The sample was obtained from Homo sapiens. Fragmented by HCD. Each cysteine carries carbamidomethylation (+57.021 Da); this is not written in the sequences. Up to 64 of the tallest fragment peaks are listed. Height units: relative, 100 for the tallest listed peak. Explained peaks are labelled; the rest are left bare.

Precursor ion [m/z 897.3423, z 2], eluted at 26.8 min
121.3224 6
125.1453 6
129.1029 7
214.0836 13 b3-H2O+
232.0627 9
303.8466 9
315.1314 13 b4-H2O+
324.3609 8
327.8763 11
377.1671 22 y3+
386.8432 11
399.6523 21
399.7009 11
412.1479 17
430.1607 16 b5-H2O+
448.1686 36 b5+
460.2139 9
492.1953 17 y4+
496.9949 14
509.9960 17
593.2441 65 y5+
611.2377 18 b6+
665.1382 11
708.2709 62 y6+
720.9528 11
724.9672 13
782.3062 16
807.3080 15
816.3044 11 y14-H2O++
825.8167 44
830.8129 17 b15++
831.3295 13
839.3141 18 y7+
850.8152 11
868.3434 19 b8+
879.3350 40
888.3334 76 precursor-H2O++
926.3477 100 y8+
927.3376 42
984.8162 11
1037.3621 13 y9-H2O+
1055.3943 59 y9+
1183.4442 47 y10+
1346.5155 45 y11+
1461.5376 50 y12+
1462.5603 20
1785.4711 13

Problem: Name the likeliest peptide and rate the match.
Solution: GSSTDYQESMDTDKDD (prob. 99%)

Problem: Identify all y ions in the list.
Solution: y3, y4, y5, y6, y7, y8, y9, y10, y11 and y12.

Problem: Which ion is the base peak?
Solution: m/z 926.3477 corresponds to y8+, i.e. the last 8 residues (SMDTDKDD), charge 1+.

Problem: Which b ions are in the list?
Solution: b5, b6, b8 and b15.